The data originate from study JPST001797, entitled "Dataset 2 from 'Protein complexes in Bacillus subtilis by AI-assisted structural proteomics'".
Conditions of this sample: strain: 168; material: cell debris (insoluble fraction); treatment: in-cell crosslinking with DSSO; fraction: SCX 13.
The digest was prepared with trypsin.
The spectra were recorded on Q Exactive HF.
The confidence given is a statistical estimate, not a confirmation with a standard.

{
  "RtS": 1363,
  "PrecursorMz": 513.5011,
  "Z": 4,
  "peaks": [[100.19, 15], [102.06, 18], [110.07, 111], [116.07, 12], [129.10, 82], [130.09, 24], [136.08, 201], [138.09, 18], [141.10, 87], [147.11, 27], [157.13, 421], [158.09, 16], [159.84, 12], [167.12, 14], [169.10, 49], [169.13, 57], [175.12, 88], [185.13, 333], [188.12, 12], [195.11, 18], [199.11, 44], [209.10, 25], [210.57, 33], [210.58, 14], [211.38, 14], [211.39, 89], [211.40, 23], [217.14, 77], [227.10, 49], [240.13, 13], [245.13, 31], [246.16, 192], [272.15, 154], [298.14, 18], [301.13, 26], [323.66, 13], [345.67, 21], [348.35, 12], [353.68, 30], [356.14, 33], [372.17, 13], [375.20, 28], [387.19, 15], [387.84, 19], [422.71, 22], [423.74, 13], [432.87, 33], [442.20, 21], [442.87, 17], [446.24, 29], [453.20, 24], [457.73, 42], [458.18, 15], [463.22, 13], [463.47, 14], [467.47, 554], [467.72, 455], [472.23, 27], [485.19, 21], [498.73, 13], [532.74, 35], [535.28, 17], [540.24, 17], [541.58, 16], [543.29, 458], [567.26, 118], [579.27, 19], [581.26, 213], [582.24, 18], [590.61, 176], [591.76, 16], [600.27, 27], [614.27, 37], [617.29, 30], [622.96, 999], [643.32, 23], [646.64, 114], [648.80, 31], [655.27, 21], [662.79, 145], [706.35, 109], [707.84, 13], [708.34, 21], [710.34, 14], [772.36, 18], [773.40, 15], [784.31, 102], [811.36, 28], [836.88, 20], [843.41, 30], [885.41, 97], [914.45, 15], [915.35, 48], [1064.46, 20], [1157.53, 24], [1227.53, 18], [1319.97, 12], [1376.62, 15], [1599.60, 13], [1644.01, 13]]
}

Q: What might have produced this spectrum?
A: IAPPEEEKNEAHYPAEAR 99%

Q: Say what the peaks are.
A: {"Imm-E": 102.06, "Imm-H": 110.07, "Imm-Y": 136.08, "internal AP-CO": 141.10, "a2": 157.13, "y1-NH3": 158.09, "b2-H2O": 167.12, "internal AP": 169.10, "y1": 175.12, "b2": 185.13, "internal PP": 195.11, "internal PE-CO": 199.11, "internal AH": 209.10, "internal PE": 227.10, "y2": 246.16, "y5^2": 272.15, "internal PAE": 298.14, "internal HY": 301.13, "y6^2": 353.68, "internal PEE": 356.14, "internal AHY": 372.17, "y3": 375.20, "internal EEK": 387.19, "y4": 446.24, "internal PPEE": 453.20, "y8^2": 457.73, "y16^4": 467.47, "y16^4+i": 467.72, "y12^3": 472.23, "internal PEEE": 485.19, "y5": 543.29, "y10^2": 579.27, "internal PPEEE": 582.24, "y15^3": 590.61, "y16^3": 622.96, "y11^2": 643.32, "y17^3": 646.64, "y6": 706.35, "y12^2": 707.84, "y12^2+i": 708.34, "internal PPEEEK": 710.34, "y13^2": 772.36, "y14^2": 836.88, "y7": 843.41, "y15^2": 885.41, "y8": 914.45, "y10": 1157.53}